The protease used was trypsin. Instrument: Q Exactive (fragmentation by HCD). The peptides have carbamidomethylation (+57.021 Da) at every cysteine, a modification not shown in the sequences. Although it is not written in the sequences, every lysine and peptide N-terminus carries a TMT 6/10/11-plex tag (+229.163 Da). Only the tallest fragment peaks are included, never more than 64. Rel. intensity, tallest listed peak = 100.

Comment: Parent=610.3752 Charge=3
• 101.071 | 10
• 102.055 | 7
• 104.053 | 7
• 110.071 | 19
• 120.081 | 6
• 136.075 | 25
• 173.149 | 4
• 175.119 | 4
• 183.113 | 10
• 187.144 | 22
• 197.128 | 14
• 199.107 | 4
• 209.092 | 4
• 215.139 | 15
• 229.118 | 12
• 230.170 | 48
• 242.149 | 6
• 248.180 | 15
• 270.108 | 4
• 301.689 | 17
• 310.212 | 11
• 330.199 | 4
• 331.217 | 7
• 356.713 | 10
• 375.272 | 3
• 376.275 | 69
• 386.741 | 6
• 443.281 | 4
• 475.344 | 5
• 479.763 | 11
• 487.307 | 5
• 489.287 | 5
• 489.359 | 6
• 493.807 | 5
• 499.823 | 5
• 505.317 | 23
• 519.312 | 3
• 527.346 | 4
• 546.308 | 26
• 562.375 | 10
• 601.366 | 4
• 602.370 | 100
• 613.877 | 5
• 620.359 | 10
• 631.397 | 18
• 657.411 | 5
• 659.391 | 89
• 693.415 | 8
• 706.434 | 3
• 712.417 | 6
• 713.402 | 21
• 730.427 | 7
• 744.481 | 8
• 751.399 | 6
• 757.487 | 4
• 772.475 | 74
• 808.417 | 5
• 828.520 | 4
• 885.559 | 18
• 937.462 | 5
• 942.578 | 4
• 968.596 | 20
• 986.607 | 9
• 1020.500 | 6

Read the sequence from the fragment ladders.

Precursor record: m/z 610.3752 | charge 3+ | neutral mass 1828.104 Da.

y ions, from the C-terminus, starting at water plus a proton (19.018):
y1 376.275: +357.257 = K(+229.16)
y2 505.317: +129.042 = E
y3 602.370: +97.053 = P
y4 730.427: +128.057 = Q
How far from the last y ion to MH+? 1098.68 = a gap that this step does not resolve

The b series is read from the N-terminus and starts from a proton (1.007):
b1 331.217: +330.210 = T with the terminal +229.16
b3 489.287: +158.070 = perhaps A + S, or G + T (order unknown)
b4 546.308: +57.021 = G
b5 659.391: +113.083 = L/I
b6 772.475: +113.084 = L/I
b7 885.559: +113.084 = L/I
b8 986.607: +101.048 = T

Between the cleavages of b 986.607 and y 730.427, by the precursor mass: 113.08 = L/I

So far the sequence reads T<158.070>GLLLTLQPEK, with masses in place of the unread parts. L = Leu or Ile.

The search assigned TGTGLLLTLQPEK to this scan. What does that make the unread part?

Gap 158.070 -> GT (158.069)
Calculated mass 1828.108 Da; observed 1828.104 Da.

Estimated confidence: confident, 99%
Assignments: 101.071 (immonium Q), 102.055 (immonium E), 187.144 (internal-LT-CO), 197.128 (internal-LT-H2O), 215.139 (internal-LT), 230.170 (whole tag), 242.149 (internal-LQ), 301.689 (y_3++), 331.217 (b_1), 356.713 (y_4-H2O++), 376.275 (y_1), 487.307 (y_2-H2O), 489.287 (b_3), 505.317 (y_2), 546.308 (b_4), 602.370 (y_3), 631.397 (a_5), 659.391 (b_5), 712.417 (y_4-H2O), 713.402 (y_4-NH3), 730.427 (y_4), 744.481 (a_6), 772.475 (b_6), 885.559 (b_7), 968.596 (b_8-H2O), 986.607 (b_8)